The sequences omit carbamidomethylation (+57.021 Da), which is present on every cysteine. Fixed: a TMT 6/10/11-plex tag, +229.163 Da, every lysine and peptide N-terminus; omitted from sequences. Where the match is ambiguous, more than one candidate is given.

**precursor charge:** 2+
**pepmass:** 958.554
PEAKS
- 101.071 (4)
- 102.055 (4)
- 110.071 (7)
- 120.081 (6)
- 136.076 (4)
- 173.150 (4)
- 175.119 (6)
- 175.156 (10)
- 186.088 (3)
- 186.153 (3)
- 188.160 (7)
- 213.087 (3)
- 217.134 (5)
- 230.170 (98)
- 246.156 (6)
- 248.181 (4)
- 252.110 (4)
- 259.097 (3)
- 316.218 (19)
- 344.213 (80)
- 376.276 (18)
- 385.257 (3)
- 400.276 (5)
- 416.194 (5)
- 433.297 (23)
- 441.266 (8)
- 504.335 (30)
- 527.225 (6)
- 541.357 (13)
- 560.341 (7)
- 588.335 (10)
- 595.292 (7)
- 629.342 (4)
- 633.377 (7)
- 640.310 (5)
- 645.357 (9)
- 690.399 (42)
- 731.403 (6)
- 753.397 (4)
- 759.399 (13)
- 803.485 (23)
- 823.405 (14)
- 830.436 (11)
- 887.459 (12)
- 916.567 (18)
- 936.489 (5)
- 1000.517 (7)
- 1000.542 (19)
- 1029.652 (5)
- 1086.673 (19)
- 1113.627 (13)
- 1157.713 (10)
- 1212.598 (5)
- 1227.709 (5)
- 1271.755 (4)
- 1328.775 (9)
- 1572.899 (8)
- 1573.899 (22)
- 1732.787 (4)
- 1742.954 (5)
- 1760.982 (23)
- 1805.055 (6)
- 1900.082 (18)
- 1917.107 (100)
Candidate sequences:
1. NPFGNAGLLLGEAGK [0.99]
Elemental formula: C81[13C]8H144N20[15N]2O24
Theoretical neutral mass: 1915.0933 Da
Share of listed intensity explained: 62%
Backbone bonds with an ion: 14 of 14
Source protein: Very long-chain specific acyl-CoA dehydrogenase, mitochondrial (ACADVL, P49748)
Taxon: Homo sapiens
Measured neutral mass: 1915.093 Da
Peak annotations: 102.055 imm. E; 120.081 imm. F; 186.088 int(NA); 230.170 intact tag; 316.218 a1; 344.213 b1; 376.276 y1; 416.194 int(PFGN); 433.297 y2; 441.266 b2; 504.335 y3; 560.341 a3; 588.335 b3; 633.377 y4; 645.357 b4; 690.399 y5; 731.403 a5; 759.399 b5; 803.485 y6; 830.436 b6; 887.459 b7; 916.567 y7; 1000.542 b8; 1029.652 y8; 1086.673 y9; 1113.627 b9; 1157.713 y10; 1271.755 y11; 1328.775 y12; 1572.899 y14

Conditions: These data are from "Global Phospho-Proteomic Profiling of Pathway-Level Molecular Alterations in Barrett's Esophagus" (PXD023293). Sample: Homo sapiens. Recorded for this sample: material: esophageal biopsy; multiplexed: Barrett's esophagus, paired adjacent normal and non-Barrett's control biopsies. Cleaved with trypsin. Tandem mass spectra were obtained on Q Exactive HF-X. The software merged each recognised isotope cluster into one peak at charge 1.